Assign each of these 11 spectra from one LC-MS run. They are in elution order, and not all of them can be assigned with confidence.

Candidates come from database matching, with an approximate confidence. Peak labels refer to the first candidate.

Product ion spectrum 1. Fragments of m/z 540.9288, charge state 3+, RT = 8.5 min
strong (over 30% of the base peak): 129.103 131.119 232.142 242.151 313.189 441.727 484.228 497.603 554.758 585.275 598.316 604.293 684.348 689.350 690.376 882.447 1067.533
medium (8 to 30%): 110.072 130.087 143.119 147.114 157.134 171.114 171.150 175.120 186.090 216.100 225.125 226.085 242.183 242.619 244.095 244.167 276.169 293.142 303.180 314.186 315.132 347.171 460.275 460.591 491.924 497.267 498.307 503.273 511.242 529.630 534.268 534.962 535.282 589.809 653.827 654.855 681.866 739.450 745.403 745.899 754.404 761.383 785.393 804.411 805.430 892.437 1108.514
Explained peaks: 147.114 -> y1 +K | 511.242 -> y10^2 | 1108.514 -> y11 +S | 554.758 -> y11^2 | 604.293 -> y12^2 +V | 653.827 -> y13^2 +V | 689.350 -> y14^2 +A | 244.095 -> b2 +NE | 315.132 -> b3 +A | 129.103 -> y1-18 | 130.087 -> y1-17 | 226.085 -> b2-18 | 216.100 -> a2
Interpretation: NEAVVSGSAGRDEMAK
Confidence in the match: fairly confident
Modifications: none
Theoretical neutral mass: 1619.7573 Da
Error: +4.5 ppm
Explained intensity: 22%
Neutral mass: 1619.765 Da
Likely co-fragmented peptide: LQALKGQPTVTHDGR [z=3] - 175.120 -> y1 | 232.142 -> y2 | 242.151 -> b2 | 313.189 -> b3 | 347.171 -> y3 | 484.228 -> y4 | 585.275 -> y5 | 684.348 -> y6 | 739.450 -> b7 | 785.393 -> y7 | 882.447 -> y8 | 1067.533 -> y10

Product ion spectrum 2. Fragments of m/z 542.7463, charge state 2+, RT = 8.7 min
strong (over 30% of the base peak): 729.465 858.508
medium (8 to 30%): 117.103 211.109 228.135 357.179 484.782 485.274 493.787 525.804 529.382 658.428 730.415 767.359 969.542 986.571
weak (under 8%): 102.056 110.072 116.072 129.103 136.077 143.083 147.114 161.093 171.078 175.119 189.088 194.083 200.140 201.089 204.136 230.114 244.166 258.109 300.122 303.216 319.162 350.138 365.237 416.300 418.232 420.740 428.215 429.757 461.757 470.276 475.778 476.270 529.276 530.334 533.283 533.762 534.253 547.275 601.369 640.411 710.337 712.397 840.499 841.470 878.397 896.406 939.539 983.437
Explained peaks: 147.114 -> y1 +K | 204.136 -> y2 +G | 319.162 -> y3 +D | 418.232 -> y4 +V | 547.275 -> y5 +E | 710.337 -> y6 +Y | 767.359 -> y7 +G | 896.406 -> y8 +E | 983.437 -> y9 +S | 189.088 -> b2 +TS | 129.103 -> y1-18 | 878.397 -> y8-18 | 171.078 -> b2-18 | 300.122 -> b3-18 | 161.093 -> a2 | 102.056 -> Imm-E | 136.077 -> Imm-Y
Interpretation: TSEGYEVDGK
Confidence in the match: fairly confident
Modifications: none
Theoretical neutral mass: 1083.4720 Da
Error: +5.5 ppm
Explained intensity: 14%
Neutral mass: 1083.478 Da
Likely co-fragmented peptide: VQEAEIIRK [z=2] - 228.135 -> b2 | 303.216 -> y2 | 357.179 -> b3 | 416.300 -> y3 | 428.215 -> b4 | 529.382 -> y4 | 658.428 -> y5 | 729.465 -> y6 | 858.508 -> y7 | 986.571 -> y8

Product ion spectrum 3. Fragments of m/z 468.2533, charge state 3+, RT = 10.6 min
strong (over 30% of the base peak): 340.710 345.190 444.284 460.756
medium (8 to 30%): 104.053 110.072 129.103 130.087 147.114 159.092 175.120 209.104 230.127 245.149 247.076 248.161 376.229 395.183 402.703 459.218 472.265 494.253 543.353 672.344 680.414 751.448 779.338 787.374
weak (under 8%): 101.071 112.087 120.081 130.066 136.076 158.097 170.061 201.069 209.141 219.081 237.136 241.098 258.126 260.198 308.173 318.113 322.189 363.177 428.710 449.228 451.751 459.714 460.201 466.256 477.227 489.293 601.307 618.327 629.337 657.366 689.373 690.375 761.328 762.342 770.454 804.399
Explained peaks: 147.114 -> y1 +K | 657.366 -> y6 | 770.454 -> y7 +L | 129.103 -> y1-18 | 130.087 -> y1-17 | 629.337 -> y12-17^2 | 101.071 -> a2 | 112.087 -> Imm-R-17 | 136.076 -> Imm-Y
Interpretation: GAQGGYVLGREPAK
Confidence in the match: tentative
Neutral mass: 1401.738 Da

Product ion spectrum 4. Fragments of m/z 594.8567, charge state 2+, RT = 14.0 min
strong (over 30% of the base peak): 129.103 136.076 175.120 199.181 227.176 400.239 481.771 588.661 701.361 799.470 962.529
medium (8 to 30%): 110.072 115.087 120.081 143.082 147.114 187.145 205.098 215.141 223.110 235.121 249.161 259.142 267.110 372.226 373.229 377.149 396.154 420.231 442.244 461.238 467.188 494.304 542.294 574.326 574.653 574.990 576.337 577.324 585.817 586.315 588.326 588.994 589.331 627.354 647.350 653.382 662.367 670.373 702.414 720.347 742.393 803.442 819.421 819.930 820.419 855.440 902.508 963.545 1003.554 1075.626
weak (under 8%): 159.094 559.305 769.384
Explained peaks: 147.114 -> y1 +K | 461.238 -> y4 +QEG | 589.331 -> y5 +K | 702.414 -> y6 +L | 799.470 -> y7 +P | 400.239 -> y7^2 | 962.529 -> y8 +Y | 481.771 -> y8^2 | 1075.626 -> y9 +L | 227.176 -> b2 +IL | 129.103 -> y1-18 | 372.226 -> b3-18 | 199.181 -> a2 | 136.076 -> Imm-Y
Interpretation: ILYPLKQEGK
Confidence in the match: confident
Modifications: none
Theoretical neutral mass: 1187.6914 Da
Error: +6.3 ppm
Explained intensity: 40%
Neutral mass: 1187.699 Da
Likely co-fragmented peptide: SVTVGVVSATNR [z=2] - 175.120 -> y1 | 647.350 -> y6 | 803.442 -> y8 | 902.508 -> y9 | 1003.554 -> y10

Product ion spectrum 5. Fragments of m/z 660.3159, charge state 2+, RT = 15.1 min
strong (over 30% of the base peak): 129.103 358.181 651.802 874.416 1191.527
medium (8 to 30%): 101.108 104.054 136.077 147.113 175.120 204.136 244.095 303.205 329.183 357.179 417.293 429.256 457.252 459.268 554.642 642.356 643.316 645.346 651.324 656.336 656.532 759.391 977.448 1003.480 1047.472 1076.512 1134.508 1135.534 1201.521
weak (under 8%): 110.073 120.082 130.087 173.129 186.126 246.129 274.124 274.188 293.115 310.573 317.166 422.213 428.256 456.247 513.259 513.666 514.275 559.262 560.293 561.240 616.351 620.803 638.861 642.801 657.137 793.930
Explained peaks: 175.120 -> y1 +R | 274.188 -> y2 +V | 459.268 -> y4 +NA | 645.346 -> y5 +W | 759.391 -> y6 +N | 874.416 -> y7 +D | 1003.480 -> y8 +E | 1134.508 -> y9 +M | 1191.527 -> y10 +G | 186.126 -> b2 +KG | 317.166 -> b3 +M | 561.240 -> b5 +ED | 101.108 -> a1 | 651.802 -> parent-17^2 | 104.054 -> Imm-M
Interpretation: KGMEDNWNAVR
Confidence in the match: confident
Modifications: none
Theoretical neutral mass: 1318.6088 Da
Error: +6.4 ppm
Explained intensity: 39%
Neutral mass: 1318.617 Da

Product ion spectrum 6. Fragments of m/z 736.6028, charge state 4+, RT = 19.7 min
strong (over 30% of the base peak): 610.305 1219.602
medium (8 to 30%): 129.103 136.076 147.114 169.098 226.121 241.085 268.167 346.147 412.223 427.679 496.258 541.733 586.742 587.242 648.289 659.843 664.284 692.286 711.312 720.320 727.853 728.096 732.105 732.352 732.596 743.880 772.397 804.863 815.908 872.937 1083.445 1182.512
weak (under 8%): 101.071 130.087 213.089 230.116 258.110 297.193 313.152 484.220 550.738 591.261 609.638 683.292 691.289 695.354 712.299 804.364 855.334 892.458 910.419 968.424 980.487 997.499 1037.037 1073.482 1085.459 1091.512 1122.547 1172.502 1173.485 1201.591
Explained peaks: 147.114 -> y1 +K | 892.458 -> y7 | 1122.547 -> y9 +TE | 1219.602 -> y10 +P | 610.305 -> y10^2 | 659.843 -> y11^2 +V | 695.354 -> y12^2 +A | 743.880 -> y13^2 +P | 496.258 -> y13^3 | 772.397 -> y14^2 +G | 815.908 -> y15^2 +S | 872.937 -> y16^2 +N | 258.110 -> b2 +QE | 550.738 -> b10^2 | 129.103 -> y1-18 | 130.087 -> y1-17 | 1201.591 -> y10-18 | 241.085 -> b2-17 | 691.289 -> b7-18 | 346.147 -> b7-18^2 | 855.334 -> b8-17 | 427.679 -> b8-18^2 | 968.424 -> b9-17 | 484.220 -> b9-18^2 | 1083.445 -> b10-17 | 541.733 -> b10-18^2 | 1182.512 -> b11-17 | 648.289 -> b12-18^2 | 720.320 -> b14-18^2 | 804.364 -> b16-18^2 | 804.863 -> b16-17^2 | 101.071 -> a1 | 230.116 -> a2 | 732.105 -> parent-18^4 | 732.352 -> parent-17^4 | 169.098 -> int PA | 226.121 -> int GPA | 268.167 -> int PAV | 313.152 -> int SGPA | 136.076 -> Imm-Y
Interpretation: QEEGGAHYLDVNSGPAVPTEERPEAYK
Confidence in the match: fairly confident
Modifications: none
Theoretical neutral mass: 2942.3682 Da
Error: +4.7 ppm
Explained intensity: 76%
Neutral mass: 2942.382 Da

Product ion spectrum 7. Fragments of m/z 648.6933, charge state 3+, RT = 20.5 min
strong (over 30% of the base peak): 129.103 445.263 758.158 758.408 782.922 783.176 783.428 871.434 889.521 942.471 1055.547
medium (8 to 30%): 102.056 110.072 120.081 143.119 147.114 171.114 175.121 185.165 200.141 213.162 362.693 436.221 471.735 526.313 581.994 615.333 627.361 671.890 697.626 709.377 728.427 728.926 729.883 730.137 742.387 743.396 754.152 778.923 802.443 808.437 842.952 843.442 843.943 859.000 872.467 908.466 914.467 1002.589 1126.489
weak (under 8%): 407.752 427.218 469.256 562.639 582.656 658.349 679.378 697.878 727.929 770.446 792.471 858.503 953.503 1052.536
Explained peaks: 147.114 -> y1 +K | 679.378 -> y5 | 792.471 -> y6 +L | 889.521 -> y7 +P | 445.263 -> y7^2 | 1002.589 -> y8 +L | 526.313 -> b5 | 627.361 -> b6 +T | 742.387 -> b7 +D | 871.434 -> b8 +E | 436.221 -> b8^2 | 942.471 -> b9 +A | 471.735 -> b9^2 | 1055.547 -> b10 +L | 697.878 -> b13^2 +PLE | 129.103 -> y1-18 | 362.693 -> b7-18^2 | 427.218 -> b8-18^2 | 843.442 -> a8 | 102.056 -> Imm-E | 120.081 -> Imm-F
Interpretation: RLAGQTDEALPLEQFKK
Confidence in the match: confident
Modifications: none
Theoretical neutral mass: 1943.0476 Da
Error: +5.4 ppm
Explained intensity: 38%
Neutral mass: 1943.058 Da

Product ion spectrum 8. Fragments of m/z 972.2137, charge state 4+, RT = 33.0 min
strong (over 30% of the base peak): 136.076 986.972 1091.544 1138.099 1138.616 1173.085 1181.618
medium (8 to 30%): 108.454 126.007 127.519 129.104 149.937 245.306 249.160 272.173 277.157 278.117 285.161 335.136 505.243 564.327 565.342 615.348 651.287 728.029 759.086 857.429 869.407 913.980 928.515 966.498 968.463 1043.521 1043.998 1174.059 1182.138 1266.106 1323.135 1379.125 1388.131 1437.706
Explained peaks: 615.348 -> y6 | 1091.544 -> y19^2 | 728.029 -> y19^3 | 1173.085 -> y20^2 +Y | 278.117 -> b2 +YN | 335.136 -> b3 +G | 505.243 -> b5 +VA | 129.104 -> y1-18 | 651.287 -> b6-17 | 136.076 -> Imm-Y
Interpretation: YNGVAYSASTVENGQYPIYAFEHMYTKGEPTGNVK
Confidence in the match: tentative
Neutral mass: 3884.826 Da

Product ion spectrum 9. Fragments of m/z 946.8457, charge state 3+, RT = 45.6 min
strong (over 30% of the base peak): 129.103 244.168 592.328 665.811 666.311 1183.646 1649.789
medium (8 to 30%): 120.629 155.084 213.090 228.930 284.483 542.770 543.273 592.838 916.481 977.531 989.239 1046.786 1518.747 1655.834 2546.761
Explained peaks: 916.481 -> y9 | 1183.646 -> y12 +PGI | 592.328 -> y12^2 | 542.770 -> b10^2 | 665.811 -> b12^2 +MD | 1655.834 -> b15 +LLV | 543.273 -> b10^2 M+1 | 666.311 -> b12^2 M+1
Interpretation: LNDDRQTVAAMDLLVPGIGEIIGGSQR
Confidence in the match: tentative
Neutral mass: 2837.515 Da

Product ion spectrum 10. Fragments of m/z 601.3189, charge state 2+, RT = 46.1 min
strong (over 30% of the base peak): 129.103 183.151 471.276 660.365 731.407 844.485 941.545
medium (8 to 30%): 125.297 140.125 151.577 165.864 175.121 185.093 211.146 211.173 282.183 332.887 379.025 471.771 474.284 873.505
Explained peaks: 175.121 -> y1 +R | 474.284 -> y3 +LW | 660.365 -> y4 +W | 731.407 -> y5 +A | 844.485 -> y6 +L | 941.545 -> y7 +P | 471.276 -> y7^2 | 183.151 -> int PL-28 | 211.146 -> int PL | 282.183 -> int PLA
Interpretation: EMPLAWLWR
Confidence in the match: confident
Modifications: none
Theoretical neutral mass: 1200.6114 Da
Error: +9.9 ppm
Explained intensity: 69%
Neutral mass: 1200.623 Da

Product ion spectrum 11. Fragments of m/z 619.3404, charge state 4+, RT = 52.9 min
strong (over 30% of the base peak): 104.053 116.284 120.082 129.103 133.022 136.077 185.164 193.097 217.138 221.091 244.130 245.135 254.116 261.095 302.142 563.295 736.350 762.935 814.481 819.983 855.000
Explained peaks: 563.295 -> y4 | 762.935 -> y12^2 | 855.000 -> y14^2 +AL | 221.091 -> b2 +GY | 193.097 -> a2 | 244.130 -> int TAA | 104.053 -> Imm-M | 136.077 -> Imm-Y
Interpretation: GYLMETAALDELLHLLKPQYR
Confidence in the match: tentative
Neutral mass: 2473.332 Da

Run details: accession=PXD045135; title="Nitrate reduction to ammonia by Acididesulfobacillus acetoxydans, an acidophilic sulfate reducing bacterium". Sample from Acididesulfobacillus acetoxydans. Experimental condition: strain: DSM 29876; material: cells; medium: anoxic basal medium with glycerol and yeast extract; time: mid-exponential phase; treatment: nitrate as electron acceptor (20 mM nitrate). Digestion of the proteins employed trypsin. Tandem mass spectra were obtained on Orbitrap Exploris 480 by means of HCD fragmentation.